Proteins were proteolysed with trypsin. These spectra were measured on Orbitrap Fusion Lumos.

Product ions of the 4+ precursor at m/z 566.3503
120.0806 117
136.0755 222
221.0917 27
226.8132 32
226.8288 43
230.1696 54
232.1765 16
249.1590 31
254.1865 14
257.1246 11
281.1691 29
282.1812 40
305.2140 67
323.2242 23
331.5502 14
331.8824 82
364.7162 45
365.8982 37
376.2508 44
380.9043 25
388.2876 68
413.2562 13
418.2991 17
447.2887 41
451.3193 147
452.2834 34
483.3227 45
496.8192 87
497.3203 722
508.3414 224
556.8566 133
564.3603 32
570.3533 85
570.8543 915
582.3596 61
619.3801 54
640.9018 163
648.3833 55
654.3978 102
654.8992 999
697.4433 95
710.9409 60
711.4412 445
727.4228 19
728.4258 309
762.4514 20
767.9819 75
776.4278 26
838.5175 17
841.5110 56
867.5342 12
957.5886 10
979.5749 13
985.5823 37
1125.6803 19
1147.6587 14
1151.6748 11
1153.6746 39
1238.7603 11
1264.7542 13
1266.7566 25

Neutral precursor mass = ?
The neutral mass is 2261.372 Da, from (m/z − 1.00728) × 4.

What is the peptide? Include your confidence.
  [TMTpro]-AANK[TMTpro]FPAIIYGGK[TMTpro] (99%)

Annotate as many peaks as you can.
120.0806 -> Imm-F, 136.0755 -> Imm-Y, 221.0917 -> int YG, 282.1812 -> int PAI, 305.2140 -> whole tag, 364.7162 -> y4 2+, 376.2508 -> b1, 447.2887 -> b2, 451.3193 -> y1, 497.3203 -> b4 2+, 508.3414 -> y2, 570.8543 -> b5 2+, 619.3801 -> b6 2+, 654.8992 -> b7 2+, 711.4412 -> b8 2+, 728.4258 -> y4, 767.9819 -> b9 2+, 841.5110 -> y5